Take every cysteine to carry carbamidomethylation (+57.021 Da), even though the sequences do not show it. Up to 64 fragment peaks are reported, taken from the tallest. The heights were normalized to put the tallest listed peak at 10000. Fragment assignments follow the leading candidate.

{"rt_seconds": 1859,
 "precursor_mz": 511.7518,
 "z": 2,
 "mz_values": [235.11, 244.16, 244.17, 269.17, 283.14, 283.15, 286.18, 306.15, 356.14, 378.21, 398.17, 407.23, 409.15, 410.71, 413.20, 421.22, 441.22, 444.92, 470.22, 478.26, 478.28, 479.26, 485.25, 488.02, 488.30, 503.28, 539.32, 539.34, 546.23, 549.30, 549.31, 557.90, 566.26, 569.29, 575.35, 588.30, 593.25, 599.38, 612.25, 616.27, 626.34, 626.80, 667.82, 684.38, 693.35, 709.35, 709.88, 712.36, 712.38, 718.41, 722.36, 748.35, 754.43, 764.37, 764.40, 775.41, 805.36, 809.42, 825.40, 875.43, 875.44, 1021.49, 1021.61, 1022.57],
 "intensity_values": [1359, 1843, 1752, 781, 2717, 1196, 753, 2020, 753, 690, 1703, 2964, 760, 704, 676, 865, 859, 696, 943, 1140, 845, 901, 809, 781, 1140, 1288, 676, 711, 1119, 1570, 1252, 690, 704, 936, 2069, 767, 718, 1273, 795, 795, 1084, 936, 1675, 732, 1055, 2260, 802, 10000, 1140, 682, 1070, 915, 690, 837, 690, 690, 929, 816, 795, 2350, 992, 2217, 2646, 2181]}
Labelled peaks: 244.17 [y2 +PK], 407.23 [y3 +Y], 478.26 [y4 +A], 549.30 [y5 +A], 712.36 [y6 +Y], 875.43 [y7 +Y], 616.27 [b5], 283.14 [a2], 398.17 [internal YYA]
Candidate: FYYAAYPK
ID confidence: firm
Molecular formula: C53H67N9O12 | Calculated monoisotopic mass: 1021.4909 Da | Intensity explained: 30% | Bonds covered: 6 of 7 | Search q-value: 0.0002 | Observed mass: 1021.489 Da

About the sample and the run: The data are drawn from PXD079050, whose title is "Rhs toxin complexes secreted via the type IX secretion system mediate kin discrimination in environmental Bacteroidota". Sampled organism(s): Chryseobacterium nematophagum. Experimental condition: material: culture supernatant (secreted proteins); time: overnight culture; extract: TCA precipitation. Digestion: trypsin. Tandem mass spectra were obtained on timsTOF HT.